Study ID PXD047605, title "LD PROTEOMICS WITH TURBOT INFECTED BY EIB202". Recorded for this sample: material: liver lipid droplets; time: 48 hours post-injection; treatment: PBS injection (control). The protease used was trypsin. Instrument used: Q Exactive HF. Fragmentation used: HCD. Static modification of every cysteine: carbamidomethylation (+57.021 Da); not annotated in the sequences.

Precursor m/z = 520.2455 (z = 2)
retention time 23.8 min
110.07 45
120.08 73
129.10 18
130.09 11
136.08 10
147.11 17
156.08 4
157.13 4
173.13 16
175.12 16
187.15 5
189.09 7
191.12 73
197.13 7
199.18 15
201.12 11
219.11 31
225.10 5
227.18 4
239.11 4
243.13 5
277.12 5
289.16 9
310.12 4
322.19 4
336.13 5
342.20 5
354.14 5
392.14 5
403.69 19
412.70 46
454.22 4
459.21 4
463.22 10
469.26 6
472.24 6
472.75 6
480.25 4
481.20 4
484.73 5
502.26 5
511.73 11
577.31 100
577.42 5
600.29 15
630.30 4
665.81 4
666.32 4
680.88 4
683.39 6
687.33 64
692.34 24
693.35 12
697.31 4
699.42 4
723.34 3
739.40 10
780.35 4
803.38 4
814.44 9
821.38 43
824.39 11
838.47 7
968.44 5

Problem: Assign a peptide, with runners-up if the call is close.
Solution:
- AFEDPSAFR 99%

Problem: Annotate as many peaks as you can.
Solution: 120.08 Imm-F, 175.12 y1, 191.12 a2, 219.11 b2, 277.12 int FE, 289.16 y5^2, 322.19 y2, 392.14 int FED, 480.25 y4, 484.73 y8^2, 577.31 y5, 692.34 y6, 821.38 y7, 968.44 y8